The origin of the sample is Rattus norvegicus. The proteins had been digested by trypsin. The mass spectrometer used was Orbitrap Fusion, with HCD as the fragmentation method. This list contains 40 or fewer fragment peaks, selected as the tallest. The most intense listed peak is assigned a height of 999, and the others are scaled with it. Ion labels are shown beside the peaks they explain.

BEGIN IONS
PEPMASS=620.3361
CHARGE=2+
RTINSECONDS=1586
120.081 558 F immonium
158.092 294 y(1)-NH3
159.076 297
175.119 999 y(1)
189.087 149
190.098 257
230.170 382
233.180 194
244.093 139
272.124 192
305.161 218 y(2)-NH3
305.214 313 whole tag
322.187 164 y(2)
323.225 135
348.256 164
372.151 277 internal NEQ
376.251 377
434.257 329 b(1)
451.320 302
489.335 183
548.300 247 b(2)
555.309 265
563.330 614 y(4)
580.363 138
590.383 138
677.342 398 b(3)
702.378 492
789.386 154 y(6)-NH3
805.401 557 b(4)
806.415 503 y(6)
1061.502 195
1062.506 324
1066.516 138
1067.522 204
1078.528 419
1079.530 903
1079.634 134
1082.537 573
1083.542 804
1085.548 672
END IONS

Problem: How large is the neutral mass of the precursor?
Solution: It comes to 1238.658 Da, via (m/z − 1.00728) × 2.

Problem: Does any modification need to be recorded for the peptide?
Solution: Yes, it has a TMTpro tag on the N-terminus.

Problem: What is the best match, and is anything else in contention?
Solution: [+304.2071]-ENEQLFR, probability 0.99

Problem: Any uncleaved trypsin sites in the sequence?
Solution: Zero.

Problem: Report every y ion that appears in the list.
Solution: y1, y2, y4 and y6.

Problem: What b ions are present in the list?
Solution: b1, b2, b3 and b4.

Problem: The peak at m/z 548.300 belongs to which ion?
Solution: At m/z 548.300 the ion is b(2), which denotes the first 2 residues (EN), charge 1+.